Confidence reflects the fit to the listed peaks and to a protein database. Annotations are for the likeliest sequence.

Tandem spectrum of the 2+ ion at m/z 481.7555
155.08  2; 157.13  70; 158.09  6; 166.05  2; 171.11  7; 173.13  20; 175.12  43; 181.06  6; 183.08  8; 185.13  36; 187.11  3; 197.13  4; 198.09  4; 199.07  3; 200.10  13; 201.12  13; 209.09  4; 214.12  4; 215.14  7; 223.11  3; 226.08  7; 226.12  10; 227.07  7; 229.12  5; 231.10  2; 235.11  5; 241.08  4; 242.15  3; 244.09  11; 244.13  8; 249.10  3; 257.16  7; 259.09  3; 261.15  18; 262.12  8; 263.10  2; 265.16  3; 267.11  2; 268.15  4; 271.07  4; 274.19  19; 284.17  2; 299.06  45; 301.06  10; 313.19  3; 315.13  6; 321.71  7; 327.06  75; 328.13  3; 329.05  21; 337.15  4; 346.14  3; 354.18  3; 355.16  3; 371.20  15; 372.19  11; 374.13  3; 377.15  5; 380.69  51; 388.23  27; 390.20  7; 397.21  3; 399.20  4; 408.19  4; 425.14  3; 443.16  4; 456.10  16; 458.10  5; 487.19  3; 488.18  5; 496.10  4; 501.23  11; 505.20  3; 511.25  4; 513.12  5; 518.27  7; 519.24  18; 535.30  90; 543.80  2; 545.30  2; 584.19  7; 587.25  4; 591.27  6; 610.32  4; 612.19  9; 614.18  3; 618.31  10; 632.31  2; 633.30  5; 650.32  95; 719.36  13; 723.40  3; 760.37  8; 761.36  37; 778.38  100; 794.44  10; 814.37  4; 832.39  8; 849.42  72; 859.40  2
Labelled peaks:
157.13 → a2
158.09 → y1-NH3
175.12 → y1
185.13 → b2
200.10 → AQ internal
214.12 → NV internal
235.11 → DF-CO internal
244.09 → QD internal
257.16 → y2-NH3
262.12 → FN internal
263.10 → DF internal
268.15 → y4^2+
274.19 → y2
313.19 → b3
315.13 → AQD internal
371.20 → y3-NH3
377.15 → DFN internal
380.69 → y6-H2O^2+
388.23 → y3
505.20 → QDFN internal
518.27 → y4-NH3
535.30 → y4
632.31 → y5-H2O
633.30 → y5-NH3
650.32 → y5
760.37 → y6-H2O
761.36 → y6-NH3
778.38 → y6
832.39 → y7-NH3
849.42 → y7
Interpretation: LAQDFNVR
Est. probability: 99%
Modified residues: none
Monoisotopic mass: 961.4981 Da
Explained intensity: 59%
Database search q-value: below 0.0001
Protein match: DNA topoisomerase 4 subunit A (parC, Q5LVH5)
Precursor neutral mass: 961.496 Da

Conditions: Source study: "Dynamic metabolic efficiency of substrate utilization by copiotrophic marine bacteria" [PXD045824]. Organisms in this study: Alteromonas macleodii and Ruegeria pomeroyi DSS-3. Enzymatic digestion was performed using trypsin. Measurements were performed with Orbitrap Fusion as the instrument.